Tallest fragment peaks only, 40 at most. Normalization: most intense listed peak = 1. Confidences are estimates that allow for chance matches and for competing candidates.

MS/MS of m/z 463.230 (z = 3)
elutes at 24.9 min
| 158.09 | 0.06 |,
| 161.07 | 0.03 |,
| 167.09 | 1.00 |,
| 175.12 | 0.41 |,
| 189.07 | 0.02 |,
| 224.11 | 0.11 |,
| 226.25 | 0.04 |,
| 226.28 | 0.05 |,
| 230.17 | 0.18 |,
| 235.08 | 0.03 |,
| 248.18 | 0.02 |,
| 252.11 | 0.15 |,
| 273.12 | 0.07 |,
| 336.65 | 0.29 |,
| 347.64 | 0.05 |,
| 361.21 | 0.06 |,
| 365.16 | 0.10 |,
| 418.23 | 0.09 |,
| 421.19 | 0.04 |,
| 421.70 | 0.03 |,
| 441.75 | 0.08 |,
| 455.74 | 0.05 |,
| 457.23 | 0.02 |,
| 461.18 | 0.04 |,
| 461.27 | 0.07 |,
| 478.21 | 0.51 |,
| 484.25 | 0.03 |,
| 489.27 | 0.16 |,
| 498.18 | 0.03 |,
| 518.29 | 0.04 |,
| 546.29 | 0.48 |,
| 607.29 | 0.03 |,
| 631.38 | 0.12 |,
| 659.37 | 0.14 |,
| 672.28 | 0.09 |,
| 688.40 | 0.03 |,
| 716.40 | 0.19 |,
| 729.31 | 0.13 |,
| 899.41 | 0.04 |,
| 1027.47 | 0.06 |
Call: [TMT6plex]-MGAGLGH[Carbamidomethyl]GMDR 0.90
Calculated monoisotopic mass: 1386.6699 Da
Cleavages seen: 9 of 10
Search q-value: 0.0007
Species: Homo sapiens
Measured neutral mass: 1386.668 Da
Order taken from the database: M9-D10
Assignments:
478.21 → y4
546.29 → b4
175.12 → y1
336.65 → y5 2+
716.40 → b6
230.17 → tag ion
489.27 → b3
252.11 → internal GH[Carbamidomethyl]
659.37 → b5
729.31 → y6
631.38 → a5
224.11 → internal GH[Carbamidomethyl]-CO
365.16 → y6 2+
418.23 → b2
672.28 → y5
273.12 → y2-NH3
461.27 → a3
158.09 → y1-NH3
361.21 → b1
1027.47 → y10
455.74 → b7 2+
461.18 → y4-NH3
518.29 → a4
421.19 → y3
899.41 → y8
484.25 → b8 2+
498.18 → internal H[Carbamidomethyl]GMD
688.40 → a6
421.70 → y7 2+
607.29 → b10 2+
161.07 → internal GM-CO
189.07 → internal GM
457.23 → p-H2O 3+

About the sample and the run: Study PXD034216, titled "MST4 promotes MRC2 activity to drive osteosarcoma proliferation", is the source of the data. Species: Homo sapiens. Peptides were produced with trypsin as the protease. Peptides were fragmented with HCD and the spectra were recorded on Orbitrap Fusion.